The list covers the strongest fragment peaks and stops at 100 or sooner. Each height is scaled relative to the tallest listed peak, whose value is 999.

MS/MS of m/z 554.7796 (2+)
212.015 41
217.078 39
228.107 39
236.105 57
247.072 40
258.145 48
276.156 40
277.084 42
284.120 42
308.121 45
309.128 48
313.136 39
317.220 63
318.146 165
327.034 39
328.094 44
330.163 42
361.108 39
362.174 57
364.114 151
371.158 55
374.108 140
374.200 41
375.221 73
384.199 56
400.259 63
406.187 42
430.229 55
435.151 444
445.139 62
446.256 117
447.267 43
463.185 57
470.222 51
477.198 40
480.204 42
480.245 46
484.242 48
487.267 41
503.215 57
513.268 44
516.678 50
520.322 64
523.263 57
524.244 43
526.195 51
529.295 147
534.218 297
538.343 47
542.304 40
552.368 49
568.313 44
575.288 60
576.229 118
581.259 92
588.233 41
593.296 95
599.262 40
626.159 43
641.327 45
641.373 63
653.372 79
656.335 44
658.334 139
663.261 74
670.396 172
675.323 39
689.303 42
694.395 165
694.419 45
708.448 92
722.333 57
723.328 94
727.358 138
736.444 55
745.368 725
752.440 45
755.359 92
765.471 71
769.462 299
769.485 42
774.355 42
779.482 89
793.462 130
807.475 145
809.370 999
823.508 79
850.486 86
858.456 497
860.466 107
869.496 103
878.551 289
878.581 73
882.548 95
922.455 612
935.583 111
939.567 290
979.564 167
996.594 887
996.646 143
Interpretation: SVLSEM(+15.99)AVEK (0.99)
Modifications: oxidation on M6 | Formula: C46H81N11O18S | Precursor error: -3.2 ppm | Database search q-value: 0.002 | Stretches of unproven order: S1-V2, E9-K10
Fragment matches:
ion	m/z
y2	276.156
y3	375.221
y4	446.256
y5	593.296
y6	722.333
y7	809.370
y8	922.455
y2-H2O	258.145
y5-CH4SO	529.295
y5-H2O	575.288
y7-CH4SO	745.368
y8-CH4SO	858.456
Probable second peptide in the scan: LGGIVRPNVGK, 2+, precursor 555.34. Ions: y6 670.396, y7 769.462, y8 882.548, y9 939.567, y10 996.594

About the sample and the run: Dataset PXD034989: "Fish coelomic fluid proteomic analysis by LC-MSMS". Protease used: trypsin. The instrument was timsTOF Pro.